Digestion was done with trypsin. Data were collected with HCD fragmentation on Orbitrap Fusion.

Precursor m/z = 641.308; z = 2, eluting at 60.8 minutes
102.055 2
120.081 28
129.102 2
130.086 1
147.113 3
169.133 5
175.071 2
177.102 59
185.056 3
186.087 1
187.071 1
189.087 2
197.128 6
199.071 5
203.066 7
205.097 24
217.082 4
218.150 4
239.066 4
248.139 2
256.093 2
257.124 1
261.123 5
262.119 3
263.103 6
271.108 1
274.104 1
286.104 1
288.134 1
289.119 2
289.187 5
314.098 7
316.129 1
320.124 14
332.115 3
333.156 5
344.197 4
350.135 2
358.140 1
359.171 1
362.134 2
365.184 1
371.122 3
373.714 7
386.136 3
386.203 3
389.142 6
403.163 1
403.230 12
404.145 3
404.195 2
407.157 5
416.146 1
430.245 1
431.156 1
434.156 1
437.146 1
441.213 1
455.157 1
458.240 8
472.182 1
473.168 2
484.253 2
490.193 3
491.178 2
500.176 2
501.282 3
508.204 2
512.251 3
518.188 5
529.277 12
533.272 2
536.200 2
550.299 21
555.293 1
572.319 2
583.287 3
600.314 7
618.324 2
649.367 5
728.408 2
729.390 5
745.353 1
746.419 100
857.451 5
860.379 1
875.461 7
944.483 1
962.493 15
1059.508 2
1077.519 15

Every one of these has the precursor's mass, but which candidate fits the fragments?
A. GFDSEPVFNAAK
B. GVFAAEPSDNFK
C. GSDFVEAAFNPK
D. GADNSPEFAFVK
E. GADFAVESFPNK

Answer: A
Per candidate, the matched b and y ions number 15 for A, 1 for B, 3 for C, 2 for D and 1 for E.

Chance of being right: 99%
Peaks accounted for: [(147.113, "y_1"), (218.150, "y_2"), (289.187, "y_3"), (403.230, "y_4"), (550.299, "y_5"), (649.367, "y_6"), (746.419, "y_7"), (373.714, "y_7++"), (875.461, "y_8"), (962.493, "y_9"), (1077.519, "y_10"), (205.097, "b_2"), (320.124, "b_3"), (407.157, "b_4"), (536.200, "b_5"), (129.102, "y_1-H2O"), (130.086, "y_1-NH3"), (386.203, "y_4-NH3"), (533.272, "y_5-NH3"), (729.390, "y_7-NH3"), (857.451, "y_8-H2O"), (944.483, "y_9-H2O"), (1059.508, "y_10-H2O"), (389.142, "b_4-H2O"), (518.188, "b_5-H2O"), (177.102, "a_2"), (508.204, "a_5"), (169.133, "PV-CO internal"), (175.071, "DS-CO internal"), (185.056, "DS-H2O internal"), (186.087, "NA internal"), (189.087, "SE-CO internal"), (197.128, "PV internal"), (199.071, "SE-H2O internal"), (203.066, "DS internal"), (217.082, "SE internal"), (257.124, "NAA internal"), (262.119, "FN internal"), (263.103, "FD internal"), (333.156, "FNA internal"), (344.197, "PVF internal"), (350.135, "FDS internal"), (404.195, "FNAA internal"), (458.240, "PVFN internal"), (529.277, "PVFNA internal"), (600.314, "PVFNAA internal"), (102.055, "imm(E)"), (120.081, "imm(F)")]